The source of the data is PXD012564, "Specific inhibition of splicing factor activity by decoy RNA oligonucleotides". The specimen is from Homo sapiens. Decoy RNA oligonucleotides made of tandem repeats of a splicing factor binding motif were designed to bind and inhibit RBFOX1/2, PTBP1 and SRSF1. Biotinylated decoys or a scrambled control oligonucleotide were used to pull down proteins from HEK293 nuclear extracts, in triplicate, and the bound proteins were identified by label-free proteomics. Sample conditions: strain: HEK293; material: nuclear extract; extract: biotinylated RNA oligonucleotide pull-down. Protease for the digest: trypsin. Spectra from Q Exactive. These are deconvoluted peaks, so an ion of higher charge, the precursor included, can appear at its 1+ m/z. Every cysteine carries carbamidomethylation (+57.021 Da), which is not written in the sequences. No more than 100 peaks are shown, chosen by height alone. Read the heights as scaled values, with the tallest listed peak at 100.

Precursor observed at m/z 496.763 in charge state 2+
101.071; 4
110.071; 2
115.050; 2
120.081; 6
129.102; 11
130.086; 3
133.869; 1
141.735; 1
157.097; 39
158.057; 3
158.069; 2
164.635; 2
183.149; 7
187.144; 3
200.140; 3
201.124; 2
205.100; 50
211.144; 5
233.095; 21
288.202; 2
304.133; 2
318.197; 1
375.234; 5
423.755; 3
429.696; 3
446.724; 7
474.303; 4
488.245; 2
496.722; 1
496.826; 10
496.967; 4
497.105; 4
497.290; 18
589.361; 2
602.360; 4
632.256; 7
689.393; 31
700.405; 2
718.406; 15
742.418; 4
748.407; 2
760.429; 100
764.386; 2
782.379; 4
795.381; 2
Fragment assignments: y2 288.20, y3 375.23, y4 474.30, y5 602.36, y6 689.39, y7 760.43, b2 233.10, b3 304.13, y7-H2O 742.42, a2 205.10, p-NH3^2 488.25, internal SI 201.12, Q immonium 101.07
Suggested sequence: TMASQVSIR
Confidence: confident, 99%
Modified residues: none; Matched intensity: 57%; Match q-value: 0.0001; Protein: Large ribosomal subunit protein mL45 (MRPL45, Q9BRJ2); Position in protein: 115-123; Taxon: Homo sapiens